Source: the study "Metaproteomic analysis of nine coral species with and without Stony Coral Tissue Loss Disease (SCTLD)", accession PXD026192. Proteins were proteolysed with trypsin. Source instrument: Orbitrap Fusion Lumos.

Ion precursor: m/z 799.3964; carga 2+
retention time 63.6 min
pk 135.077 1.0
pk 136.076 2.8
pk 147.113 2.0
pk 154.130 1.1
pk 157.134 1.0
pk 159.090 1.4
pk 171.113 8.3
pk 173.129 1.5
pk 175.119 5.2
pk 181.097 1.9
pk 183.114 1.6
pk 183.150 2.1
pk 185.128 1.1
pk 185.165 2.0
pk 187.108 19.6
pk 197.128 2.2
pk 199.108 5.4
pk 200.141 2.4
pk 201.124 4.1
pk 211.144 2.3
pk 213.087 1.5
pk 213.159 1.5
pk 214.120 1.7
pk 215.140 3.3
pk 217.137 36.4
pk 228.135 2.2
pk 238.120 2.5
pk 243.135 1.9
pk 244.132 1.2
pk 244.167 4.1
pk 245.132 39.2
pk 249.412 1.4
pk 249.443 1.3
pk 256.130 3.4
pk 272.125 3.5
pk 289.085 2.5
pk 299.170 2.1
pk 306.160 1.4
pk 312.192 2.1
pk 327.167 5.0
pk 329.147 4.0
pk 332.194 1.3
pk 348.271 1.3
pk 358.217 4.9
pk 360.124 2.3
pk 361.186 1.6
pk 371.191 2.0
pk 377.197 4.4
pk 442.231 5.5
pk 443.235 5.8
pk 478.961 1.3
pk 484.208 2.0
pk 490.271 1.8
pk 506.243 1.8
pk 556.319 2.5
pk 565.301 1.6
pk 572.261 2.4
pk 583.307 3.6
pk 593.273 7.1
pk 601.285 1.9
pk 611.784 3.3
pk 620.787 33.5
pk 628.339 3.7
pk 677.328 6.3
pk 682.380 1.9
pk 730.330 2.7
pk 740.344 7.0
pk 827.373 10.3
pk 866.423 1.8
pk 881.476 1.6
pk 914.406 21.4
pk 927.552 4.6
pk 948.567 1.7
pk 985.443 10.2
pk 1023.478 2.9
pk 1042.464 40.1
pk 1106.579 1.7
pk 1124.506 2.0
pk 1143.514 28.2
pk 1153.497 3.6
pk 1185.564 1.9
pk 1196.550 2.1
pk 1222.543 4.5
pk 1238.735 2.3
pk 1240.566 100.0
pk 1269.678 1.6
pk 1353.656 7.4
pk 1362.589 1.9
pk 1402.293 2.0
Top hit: MLLPTGASSFSEAMR
Match confidence: near certain
PTMs: none
Elemental formula: C68H112N18O22S2
Calculated monoisotopic mass: 1596.7640 Da
Intensity explained: 73%
Bonds covered: 13 of 14
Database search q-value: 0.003
Measured neutral mass: 1596.778 Da
Order not shown by the fragments: M1-L2
Peak identities:
175.119  y1+
306.160  y2+
377.197  y3+
506.243  y4+
593.273  y5+
740.344  y6+
827.373  y7+
914.406  y8+
985.443  y9+
1042.464  y10+
1143.514  y11+
572.261  y11++
1240.566  y12+
620.787  y12++
1353.656  y13+
677.328  y13++
245.132  b2+
358.217  b3+
556.319  b5+
611.784  y12-H2O++
217.137  a2+
171.113  int PT-CO
181.097  int PT-H2O
183.150  int LP-CO
199.108  int PT
211.144  int LP
238.120  int PTG-H2O
256.130  int PTG
312.192  int LPT
327.167  int PTGA